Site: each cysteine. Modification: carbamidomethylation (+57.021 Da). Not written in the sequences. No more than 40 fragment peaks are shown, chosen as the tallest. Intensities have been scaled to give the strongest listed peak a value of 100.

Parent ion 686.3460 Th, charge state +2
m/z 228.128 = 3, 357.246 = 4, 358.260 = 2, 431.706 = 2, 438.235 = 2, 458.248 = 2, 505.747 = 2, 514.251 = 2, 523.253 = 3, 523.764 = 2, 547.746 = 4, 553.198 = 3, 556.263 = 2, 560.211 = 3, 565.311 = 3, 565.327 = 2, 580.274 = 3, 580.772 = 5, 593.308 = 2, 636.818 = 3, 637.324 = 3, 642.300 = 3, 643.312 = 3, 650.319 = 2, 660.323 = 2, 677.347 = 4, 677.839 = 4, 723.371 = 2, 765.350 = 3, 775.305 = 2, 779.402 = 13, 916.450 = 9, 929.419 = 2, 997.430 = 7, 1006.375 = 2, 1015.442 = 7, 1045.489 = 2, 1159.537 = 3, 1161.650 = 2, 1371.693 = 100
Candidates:
#1 VLNEHGDYSPLK 0.99
Modified residues: none; Molecular formula: C61H94N16O20; Calculated monoisotopic mass: 1370.6830 Da; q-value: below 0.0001; Observed mass: 1370.677 Da; Order not fixed by the main ion series: Y8-S9, P10-K12
Identified fragments:
y3 +PLK: 357.246
y7: 779.402
y8 +H: 916.450
y9 +E: 1045.489
y9++: 523.253
y10 +N: 1159.537
y10++: 580.274
y11++ +L: 636.818
b5: 593.308
b6 +G: 650.319
b7 +D: 765.350
b9 +YS: 1015.442
y9-H2O++: 514.251
b4-H2O: 438.235
b9-H2O: 997.430
b10-H2O++: 547.746
a5: 565.311
precursor-H2O++: 677.347
precursor-NH3++: 677.839
precursor: 1371.693
y11++ 13C: 637.324

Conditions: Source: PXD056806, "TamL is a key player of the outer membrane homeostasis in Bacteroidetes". The biological material was derived from Flavobacterium johnsoniae. Experimental condition: medium: CYE medium. Cleaved with trypsin. Spectra were acquired on timsTOF Pro.